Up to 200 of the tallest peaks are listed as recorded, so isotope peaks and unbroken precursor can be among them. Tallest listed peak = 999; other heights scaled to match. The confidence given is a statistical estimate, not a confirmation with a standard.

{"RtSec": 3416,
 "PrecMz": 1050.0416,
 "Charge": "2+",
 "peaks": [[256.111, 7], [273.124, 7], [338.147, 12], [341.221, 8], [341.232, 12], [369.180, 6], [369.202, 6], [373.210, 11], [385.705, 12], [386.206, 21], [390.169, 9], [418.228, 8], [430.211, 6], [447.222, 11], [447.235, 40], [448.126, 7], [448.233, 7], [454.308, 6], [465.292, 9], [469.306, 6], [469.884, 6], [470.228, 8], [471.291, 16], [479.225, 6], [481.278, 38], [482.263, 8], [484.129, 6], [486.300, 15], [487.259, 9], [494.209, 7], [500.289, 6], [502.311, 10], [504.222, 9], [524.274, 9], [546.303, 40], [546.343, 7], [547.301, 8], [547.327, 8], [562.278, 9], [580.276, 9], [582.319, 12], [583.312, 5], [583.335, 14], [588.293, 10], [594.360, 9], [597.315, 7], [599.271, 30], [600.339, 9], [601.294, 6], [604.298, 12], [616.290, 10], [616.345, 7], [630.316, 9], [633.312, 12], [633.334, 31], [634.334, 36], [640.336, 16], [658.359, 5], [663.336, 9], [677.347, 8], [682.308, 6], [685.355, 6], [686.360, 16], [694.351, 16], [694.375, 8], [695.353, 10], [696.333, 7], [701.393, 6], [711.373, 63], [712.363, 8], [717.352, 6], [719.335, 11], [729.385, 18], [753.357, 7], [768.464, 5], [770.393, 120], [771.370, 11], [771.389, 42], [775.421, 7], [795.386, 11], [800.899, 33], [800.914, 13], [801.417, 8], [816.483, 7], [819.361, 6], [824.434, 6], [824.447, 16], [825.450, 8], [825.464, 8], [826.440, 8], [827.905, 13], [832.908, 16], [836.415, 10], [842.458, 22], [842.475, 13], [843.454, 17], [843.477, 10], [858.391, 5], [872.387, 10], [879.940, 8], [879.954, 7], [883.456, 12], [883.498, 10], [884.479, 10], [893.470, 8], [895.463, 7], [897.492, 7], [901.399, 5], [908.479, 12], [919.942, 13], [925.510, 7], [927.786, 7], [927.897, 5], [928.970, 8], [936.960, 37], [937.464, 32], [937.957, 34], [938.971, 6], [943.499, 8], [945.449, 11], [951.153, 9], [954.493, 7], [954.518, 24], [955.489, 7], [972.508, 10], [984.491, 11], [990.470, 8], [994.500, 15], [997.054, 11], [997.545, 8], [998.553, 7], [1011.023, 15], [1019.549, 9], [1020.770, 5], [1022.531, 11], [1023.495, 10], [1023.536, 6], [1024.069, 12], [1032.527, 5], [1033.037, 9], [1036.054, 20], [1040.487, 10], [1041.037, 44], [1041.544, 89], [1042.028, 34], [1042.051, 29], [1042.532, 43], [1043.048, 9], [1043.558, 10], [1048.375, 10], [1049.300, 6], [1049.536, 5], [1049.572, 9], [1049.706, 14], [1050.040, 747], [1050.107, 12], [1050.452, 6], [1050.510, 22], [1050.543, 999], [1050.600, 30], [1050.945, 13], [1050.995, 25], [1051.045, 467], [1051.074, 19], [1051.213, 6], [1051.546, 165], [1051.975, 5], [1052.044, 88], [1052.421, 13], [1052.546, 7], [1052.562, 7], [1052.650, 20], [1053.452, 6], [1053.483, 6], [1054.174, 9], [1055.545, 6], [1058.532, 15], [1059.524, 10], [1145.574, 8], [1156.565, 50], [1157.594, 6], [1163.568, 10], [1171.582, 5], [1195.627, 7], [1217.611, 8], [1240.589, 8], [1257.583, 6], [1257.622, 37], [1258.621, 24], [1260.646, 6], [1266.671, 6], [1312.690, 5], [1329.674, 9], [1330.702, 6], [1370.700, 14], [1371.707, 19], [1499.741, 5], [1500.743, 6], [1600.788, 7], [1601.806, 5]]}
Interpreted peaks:
447.235	y4
546.303	y5 +V
633.334	y6 +S
770.393	y7 +H
954.518	y9 +AI
1041.544	y10 +S
1156.565	y11 +D
1257.622	y12 +T
1370.700	y13 +L
1499.741	y14 +E
1600.788	y15 +T
800.899	y15++
836.415	y16++ +A
879.940	y17++ +S
936.960	y18++ +N
341.221	b3 +LIN
600.339	b6 +SAT
729.385	b7 +E
842.458	b8 +L
943.499	b9 +T
1058.532	b10 +D
1145.574	b11 +S
1329.674	b13 +AI
430.211	y4-NH3
753.357	y7-NH3
1240.589	y12-NH3
677.347	y13-NH3++
827.905	y16-NH3++
984.491	y19-H2O++
481.278	b5-H2O
482.263	b5-NH3
582.319	b6-H2O
583.312	b6-NH3
711.373	b7-H2O
712.363	b7-NH3
824.447	b8-H2O
925.510	b9-H2O
1312.690	b13-NH3
1041.037	precursor-H2O++
1050.040	precursor++
386.206	internal-INSA
771.389	y7 iso1
825.450	b8-H2O iso1
937.464	y18++ iso1
1258.621	y12 iso1
1371.707	y13 iso1
1500.743	y14 iso1
Ranked matches: {"LINSATELTDSAIHSVSGQR": "very strong"}
Precursor mass error: +1.5 ppm
Bond coverage: 14 of 19
Measured neutral mass: 2098.069 Da

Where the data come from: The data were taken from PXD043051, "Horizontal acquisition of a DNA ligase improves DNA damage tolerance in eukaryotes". Species sampled: Adineta vaga. Sample details: material: whole animal soluble protein extract. Proteolytic enzyme: trypsin. For these measurements the instrument was timsTOF Pro.